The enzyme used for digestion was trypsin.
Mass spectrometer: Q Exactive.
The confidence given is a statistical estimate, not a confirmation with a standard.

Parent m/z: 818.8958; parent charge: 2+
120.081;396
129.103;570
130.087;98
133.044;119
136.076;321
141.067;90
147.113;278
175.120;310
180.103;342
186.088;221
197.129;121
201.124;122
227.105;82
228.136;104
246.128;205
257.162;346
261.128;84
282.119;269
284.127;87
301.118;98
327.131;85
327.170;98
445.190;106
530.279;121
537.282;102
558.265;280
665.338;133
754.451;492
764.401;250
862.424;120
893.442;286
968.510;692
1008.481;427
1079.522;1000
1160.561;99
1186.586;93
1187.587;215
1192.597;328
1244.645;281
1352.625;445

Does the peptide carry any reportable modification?
Yes, list carbamidomethylation on C5.

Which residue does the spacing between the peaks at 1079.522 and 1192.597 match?
Delta = 113.075; match: leucine or isoleucine (L/I) (residue mass 113.084).

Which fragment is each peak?
y1	175.12
y5	537.28
y6	665.34
y7	764.40
y8	893.44
y9	1008.48
y10	1079.52
y11	1192.60
y12	1352.63
b3	186.09
b5	445.19
b6	558.27
a6	530.28
internal VQ	228.14
immonium F	120.08
immonium C(cam)	133.04

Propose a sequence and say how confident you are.
AGGVC[+57.0215]IADEVQSGFAR - very strong, 99%

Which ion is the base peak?
The ion observed at m/z 1079.522 is y10. It represents the last 10 residues (ADEVQSGFAR), charge 1+.

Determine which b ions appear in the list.
b3, b5 and b6.

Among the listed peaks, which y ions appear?
y1, y5, y6, y7, y8, y9, y10, y11 and y12.

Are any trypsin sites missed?
No missed sites.